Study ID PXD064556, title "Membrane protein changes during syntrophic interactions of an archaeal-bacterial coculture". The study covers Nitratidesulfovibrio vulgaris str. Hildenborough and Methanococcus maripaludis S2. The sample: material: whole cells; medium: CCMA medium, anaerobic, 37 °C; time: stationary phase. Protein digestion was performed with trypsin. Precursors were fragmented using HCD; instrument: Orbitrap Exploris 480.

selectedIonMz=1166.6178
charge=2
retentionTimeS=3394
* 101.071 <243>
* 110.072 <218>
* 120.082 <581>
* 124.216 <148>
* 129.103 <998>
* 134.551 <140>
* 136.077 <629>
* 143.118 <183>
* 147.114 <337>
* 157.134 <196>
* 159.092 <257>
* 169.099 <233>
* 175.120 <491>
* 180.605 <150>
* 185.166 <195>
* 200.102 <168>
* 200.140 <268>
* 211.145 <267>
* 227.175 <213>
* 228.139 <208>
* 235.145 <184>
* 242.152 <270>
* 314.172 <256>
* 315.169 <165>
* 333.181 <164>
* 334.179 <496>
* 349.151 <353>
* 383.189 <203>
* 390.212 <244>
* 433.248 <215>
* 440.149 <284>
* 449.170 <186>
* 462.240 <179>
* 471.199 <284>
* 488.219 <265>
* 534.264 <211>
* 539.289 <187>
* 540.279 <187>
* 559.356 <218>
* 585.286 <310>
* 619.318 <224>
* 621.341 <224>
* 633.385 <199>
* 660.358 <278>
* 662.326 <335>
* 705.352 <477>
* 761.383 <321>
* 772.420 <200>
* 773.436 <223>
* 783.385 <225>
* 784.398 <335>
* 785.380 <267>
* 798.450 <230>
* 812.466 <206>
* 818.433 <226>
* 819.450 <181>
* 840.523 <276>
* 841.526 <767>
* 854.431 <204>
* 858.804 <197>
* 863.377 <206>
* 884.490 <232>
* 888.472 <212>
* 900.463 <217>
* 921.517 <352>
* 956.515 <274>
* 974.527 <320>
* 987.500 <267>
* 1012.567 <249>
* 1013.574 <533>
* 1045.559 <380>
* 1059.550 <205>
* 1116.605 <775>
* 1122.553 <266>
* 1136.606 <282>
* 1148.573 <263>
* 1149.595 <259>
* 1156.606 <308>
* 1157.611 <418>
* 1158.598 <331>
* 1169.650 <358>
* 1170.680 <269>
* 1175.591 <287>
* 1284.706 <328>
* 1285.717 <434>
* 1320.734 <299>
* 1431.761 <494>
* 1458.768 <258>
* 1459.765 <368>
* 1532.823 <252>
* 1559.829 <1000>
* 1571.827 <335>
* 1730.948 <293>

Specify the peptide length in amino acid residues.
Peptide length = 23 residues.

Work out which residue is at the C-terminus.
It is arginine (R).

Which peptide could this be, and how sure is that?
NAYIEAVLDNIAAGVISLDASGR (confidence 99%)

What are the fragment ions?
y1 = 175.120; y4 = 390.212; y7 = 705.352; y8 = 818.433; y10 = 974.527; y11 = 1045.559; y12 = 1116.605; y15 = 1458.768; y16 = 1571.827; b3 = 349.151; b4 = 462.240; b6 = 662.326; b7 = 761.383; y5-NH3 = 488.219; y9-NH3 = 900.463; y10-H2O = 956.515; prec-H2O++ = 1157.611; internal AAG = 200.102; internal IEA = 314.172; immonium Y = 136.077; y15 isotope = 1459.765

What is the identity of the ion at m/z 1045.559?
Ion y11 is the peak at m/z 1045.559: the last 11 residues (AGVISLDASGR), charge 1+.

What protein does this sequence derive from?
histidine kinase (DVU_2931, Q727C4, Nitratidesulfovibrio vulgaris), residues 392 to 414.